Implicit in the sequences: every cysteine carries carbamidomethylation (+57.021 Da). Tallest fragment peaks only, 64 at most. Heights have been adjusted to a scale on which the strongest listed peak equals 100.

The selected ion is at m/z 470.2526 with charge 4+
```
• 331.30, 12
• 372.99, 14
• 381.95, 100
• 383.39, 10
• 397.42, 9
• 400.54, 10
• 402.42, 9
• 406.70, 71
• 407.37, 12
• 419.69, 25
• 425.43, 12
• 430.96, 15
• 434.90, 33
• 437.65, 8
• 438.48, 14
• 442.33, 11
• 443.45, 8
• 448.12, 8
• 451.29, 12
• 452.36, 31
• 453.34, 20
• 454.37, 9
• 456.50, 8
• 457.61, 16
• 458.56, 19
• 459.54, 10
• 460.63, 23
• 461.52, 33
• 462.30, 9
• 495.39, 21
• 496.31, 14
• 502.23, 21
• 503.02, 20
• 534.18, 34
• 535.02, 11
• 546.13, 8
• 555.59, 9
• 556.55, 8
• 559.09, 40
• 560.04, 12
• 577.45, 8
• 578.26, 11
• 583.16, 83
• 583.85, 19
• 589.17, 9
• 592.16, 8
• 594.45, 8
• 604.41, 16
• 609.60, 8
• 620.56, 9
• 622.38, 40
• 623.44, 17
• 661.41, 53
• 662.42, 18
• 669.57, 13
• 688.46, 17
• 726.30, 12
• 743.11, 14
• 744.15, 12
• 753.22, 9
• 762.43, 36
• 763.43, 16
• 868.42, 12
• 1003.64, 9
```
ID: IFDFVKPGVITGDDVQK (prob. 99%)
PTMs: none
Molecular formula: C87H136N20O26
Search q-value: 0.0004
Observed mass: 1876.981 Da
Residues whose order the peaks leave open: I1-V5, K6-V9, V15-K17
Fragment ions:
y7++	381.95
y8++	438.48
b10++	559.09
y5	604.41
b11++	609.60
b5	622.38
b5 isotope	623.44
y6	661.41
y6 isotope	662.42
b14++	753.22
y7	762.43
y7 isotope	763.43
b9	1003.64

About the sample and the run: Digested with trypsin. The instrument used was LTQ Orbitrap Velos. Fragment tolerance: 0.5 m/z.